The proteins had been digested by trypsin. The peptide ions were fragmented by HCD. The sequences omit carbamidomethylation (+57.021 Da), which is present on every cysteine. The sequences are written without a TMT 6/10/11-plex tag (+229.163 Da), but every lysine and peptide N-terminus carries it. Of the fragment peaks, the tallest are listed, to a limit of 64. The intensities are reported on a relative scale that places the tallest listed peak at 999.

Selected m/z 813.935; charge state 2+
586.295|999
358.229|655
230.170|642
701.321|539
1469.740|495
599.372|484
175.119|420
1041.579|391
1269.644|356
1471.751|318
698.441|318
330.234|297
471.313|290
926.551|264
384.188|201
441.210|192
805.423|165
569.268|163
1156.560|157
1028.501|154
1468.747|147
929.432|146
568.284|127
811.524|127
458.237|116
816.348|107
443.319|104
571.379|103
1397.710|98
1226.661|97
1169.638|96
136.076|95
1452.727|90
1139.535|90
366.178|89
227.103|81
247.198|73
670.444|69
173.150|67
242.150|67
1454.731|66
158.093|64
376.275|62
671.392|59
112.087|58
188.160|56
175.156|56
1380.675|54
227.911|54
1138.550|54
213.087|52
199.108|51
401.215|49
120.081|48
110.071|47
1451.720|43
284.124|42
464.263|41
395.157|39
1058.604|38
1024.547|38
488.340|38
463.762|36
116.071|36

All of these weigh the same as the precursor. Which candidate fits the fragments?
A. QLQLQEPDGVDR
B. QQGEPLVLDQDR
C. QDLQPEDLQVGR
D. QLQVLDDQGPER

D; QLQVLDDQGPER. Matched b and y ions: 8 for A, 4 for B, 4 for C and 19 for D.

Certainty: very high, 99%
Ion assignments: 175.119: y1, 401.215: y3, 458.237: y4, 586.295: y5, 701.321: y6, 816.348: y7, 929.432: y8, 1028.501: y9, 1156.560: y10, 1269.644: y11, 358.229: b1, 471.313: b2, 599.372: b3, 698.441: b4, 811.524: b5, 926.551: b6, 1041.579: b7, 1169.638: b8, 1226.661: b9, 158.093: y1-NH3, 384.188: y3-NH3, 441.210: y4-NH3, 568.284: y5-H2O, 569.268: y5-NH3, 1138.550: y10-H2O, 1139.535: y10-NH3, 1024.547: b7-NH3, 330.234: a1, 443.319: a2, 571.379: a3, 670.444: a4, 805.423: prec-NH3++, 199.108: int. PE-CO, 227.103: int. PE, 242.150: int. LQ, 284.124: int. GPE, 112.087: R-NH3 immonium, 230.170: cleaved tag